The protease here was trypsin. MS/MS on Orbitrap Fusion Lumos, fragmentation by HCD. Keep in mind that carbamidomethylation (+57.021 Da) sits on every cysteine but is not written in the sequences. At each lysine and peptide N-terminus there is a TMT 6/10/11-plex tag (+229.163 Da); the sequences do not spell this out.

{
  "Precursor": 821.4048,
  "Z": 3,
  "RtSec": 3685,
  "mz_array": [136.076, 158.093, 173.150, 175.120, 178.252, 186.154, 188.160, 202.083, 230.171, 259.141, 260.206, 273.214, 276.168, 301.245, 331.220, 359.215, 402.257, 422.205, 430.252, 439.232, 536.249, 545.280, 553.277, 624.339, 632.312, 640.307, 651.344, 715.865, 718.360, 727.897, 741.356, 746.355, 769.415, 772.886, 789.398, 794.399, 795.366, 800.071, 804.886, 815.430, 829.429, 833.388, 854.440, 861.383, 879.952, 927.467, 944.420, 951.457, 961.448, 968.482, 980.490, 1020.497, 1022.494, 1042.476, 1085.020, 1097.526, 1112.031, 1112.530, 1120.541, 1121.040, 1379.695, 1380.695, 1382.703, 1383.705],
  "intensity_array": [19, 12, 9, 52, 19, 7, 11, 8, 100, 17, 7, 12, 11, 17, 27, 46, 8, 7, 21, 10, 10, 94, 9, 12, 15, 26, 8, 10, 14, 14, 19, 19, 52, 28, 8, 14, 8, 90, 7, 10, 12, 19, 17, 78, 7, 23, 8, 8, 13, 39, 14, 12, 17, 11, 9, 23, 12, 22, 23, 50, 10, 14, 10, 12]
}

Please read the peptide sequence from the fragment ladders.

The precursor is at m/z 821.4048, its charge is 3+, and its neutral mass is 2461.193 Da.

y series | from C-terminus | start H2O + H+ (19.018):
y1 175.120: +156.102 = R
y2 276.168: +101.048 = T
y3 439.232: +163.064 = Y
y4 553.277: +114.045 = N
y5 640.307: +87.030 = S
y6 741.356: +101.049 = T
y7 854.440: +113.084 = L/I
y8 968.482: +114.042 = N
y9 1097.526: +129.044 = E
Difference between MH+ and the last y ion: 1364.67 = residues not identified by this step

For the b series, read from the N-terminus and start from a proton (1.007):
b1 359.215: +358.208 = E with the terminal +229.16
b2 430.252: +71.037 = A
b3 545.280: +115.028 = D
b4 632.312: +87.032 = S
b5 746.355: +114.043 = N
b6 861.383: +115.028 = D

Given the precursor mass, the b ion at 861.383 and the y ion at 1097.526 break bonds that are 504.30 apart: a gap that may be K(+229.16) + M(+15.99) (this step gives no order)

These singly charged ions give only part of the sequence: EADSND<504.30>ENLTSNYTR. Each L may be isoleucine.

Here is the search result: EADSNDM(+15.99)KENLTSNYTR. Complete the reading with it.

- M(+15.99)K(+229.16): calculated 504.293, observed 504.30
Calculated mass 2461.180 Da; observed 2461.193 Da.

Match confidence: 99%
Fragment assignments: 175.120 y1, 276.168 y2, 439.232 y3, 553.277 y4, 640.307 y5, 741.356 y6, 854.440 y7, 968.482 y8, 1097.526 y9, 727.897 y10^2, 359.215 b1, 430.252 b2, 545.280 b3, 632.312 b4, 746.355 b5, 861.383 b6, 804.886 b10^2, 158.093 y1-17, 259.141 y2-17, 422.205 y3-17, 536.249 y4-17, 951.457 y8-17, 944.420 b7-64, 1085.020 b15-18^2, 331.220 a1, 402.257 a2, 718.360 a5, 833.388 a6, 800.071 parent-64^3, 202.083 internal-SN, 136.076 imm Y, 230.171 whole tag